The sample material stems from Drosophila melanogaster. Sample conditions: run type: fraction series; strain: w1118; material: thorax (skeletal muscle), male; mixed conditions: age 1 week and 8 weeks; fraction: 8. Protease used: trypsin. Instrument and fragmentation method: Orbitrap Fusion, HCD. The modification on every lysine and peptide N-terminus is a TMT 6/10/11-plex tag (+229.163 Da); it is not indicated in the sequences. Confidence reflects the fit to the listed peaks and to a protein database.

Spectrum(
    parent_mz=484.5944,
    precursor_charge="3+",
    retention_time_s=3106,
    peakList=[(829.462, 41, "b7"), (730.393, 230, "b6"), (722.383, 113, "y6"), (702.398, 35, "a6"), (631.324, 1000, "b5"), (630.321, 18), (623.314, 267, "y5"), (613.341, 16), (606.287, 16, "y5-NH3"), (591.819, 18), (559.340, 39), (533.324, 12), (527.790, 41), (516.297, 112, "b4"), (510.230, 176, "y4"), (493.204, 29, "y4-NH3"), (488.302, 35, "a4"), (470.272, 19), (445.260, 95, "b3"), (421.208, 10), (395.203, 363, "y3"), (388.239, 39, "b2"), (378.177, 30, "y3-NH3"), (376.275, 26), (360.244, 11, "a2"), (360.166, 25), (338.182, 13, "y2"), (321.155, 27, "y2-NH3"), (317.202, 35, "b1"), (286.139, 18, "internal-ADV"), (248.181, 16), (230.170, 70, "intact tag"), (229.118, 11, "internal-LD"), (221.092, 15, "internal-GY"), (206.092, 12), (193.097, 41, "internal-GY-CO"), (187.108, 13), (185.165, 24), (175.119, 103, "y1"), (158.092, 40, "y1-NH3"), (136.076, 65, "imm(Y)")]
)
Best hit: SAGADVVLDGYR
Posterior probability: 99%
Chemical formula: C60[13C]4H103N16[15N]O21 | Mass error: -0.4 ppm | Bond coverage: 11 of 11 | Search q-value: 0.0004 | Precursor neutral mass: 1450.761 Da